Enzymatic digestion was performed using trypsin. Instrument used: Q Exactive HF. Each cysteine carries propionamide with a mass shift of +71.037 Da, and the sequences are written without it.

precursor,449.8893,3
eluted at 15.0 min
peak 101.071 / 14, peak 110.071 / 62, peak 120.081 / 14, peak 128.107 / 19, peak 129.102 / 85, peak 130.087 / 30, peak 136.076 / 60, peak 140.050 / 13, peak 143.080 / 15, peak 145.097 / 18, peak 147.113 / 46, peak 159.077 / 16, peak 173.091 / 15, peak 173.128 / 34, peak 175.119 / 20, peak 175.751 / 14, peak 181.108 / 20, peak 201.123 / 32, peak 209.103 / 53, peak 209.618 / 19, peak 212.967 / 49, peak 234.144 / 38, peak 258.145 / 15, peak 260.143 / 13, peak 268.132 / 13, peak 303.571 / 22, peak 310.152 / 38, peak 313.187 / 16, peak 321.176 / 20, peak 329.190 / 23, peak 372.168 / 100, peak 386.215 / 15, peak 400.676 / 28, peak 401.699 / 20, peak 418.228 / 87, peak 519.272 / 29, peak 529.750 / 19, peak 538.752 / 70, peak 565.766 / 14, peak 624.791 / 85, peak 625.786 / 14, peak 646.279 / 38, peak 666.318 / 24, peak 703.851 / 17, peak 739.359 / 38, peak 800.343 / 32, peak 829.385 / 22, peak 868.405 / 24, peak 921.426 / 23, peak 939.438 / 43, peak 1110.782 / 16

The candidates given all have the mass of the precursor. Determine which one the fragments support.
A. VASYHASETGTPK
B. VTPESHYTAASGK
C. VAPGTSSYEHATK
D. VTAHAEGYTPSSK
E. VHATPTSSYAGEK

VTAHAEGYTPSSK, option D.

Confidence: 0.99
Fragment ions: 110.071: immonium H, 129.102: y1-H2O, 130.087: y1-NH3, 136.076: immonium Y, 145.097: int(TA-CO), 147.113: y1, 173.091: int(TA), 173.128: a2, 181.108: int(AH-CO), 201.123: b2, 209.103: int(AH), 209.618: y4++, 234.144: y2, 260.143: y5++, 310.152: int(TAH), 321.176: y3, 418.228: y4, 519.272: y5, 529.750: y10-H2O++, 538.752: y10++, 565.766: y11-NH3++, 624.791: y12++, 666.318: b7, 739.359: y7, 829.385: b8, 868.405: y8, 921.426: y9-H2O, 939.438: y9